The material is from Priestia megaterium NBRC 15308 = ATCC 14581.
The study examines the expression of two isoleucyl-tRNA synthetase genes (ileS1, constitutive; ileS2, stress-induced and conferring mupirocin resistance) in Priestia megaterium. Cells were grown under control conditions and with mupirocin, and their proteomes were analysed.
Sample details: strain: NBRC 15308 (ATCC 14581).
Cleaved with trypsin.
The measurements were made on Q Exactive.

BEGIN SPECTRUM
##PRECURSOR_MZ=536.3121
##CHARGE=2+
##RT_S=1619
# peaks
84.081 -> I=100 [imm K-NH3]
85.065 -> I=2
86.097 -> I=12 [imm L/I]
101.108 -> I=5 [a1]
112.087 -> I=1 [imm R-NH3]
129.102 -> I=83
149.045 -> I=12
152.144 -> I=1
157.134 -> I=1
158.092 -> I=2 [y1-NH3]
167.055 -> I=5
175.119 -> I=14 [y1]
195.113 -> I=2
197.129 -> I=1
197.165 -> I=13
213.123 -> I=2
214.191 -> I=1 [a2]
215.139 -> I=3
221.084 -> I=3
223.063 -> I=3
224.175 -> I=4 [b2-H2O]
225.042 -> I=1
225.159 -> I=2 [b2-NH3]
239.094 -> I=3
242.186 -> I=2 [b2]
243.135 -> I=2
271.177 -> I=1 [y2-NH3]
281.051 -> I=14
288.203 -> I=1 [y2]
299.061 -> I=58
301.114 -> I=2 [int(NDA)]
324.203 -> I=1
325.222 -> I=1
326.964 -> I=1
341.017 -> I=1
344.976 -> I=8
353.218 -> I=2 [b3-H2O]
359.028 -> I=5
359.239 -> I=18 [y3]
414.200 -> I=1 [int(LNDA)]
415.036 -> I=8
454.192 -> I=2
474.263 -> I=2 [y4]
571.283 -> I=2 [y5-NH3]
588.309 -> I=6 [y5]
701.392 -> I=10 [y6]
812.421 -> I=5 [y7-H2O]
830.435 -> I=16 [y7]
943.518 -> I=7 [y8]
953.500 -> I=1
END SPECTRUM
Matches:
  KIELNDAIR - confident
PTMs: none | Calculated mass: 1070.6084 Da | Precursor mass error: +1.2 ppm | Matched intensity: 48% | Protein match: Large ribosomal subunit protein bL9 (rplI, A0A0B6AQZ8) | Residues: 114-122 | Protein's organism: Priestia megaterium | Stretches of unproven order: none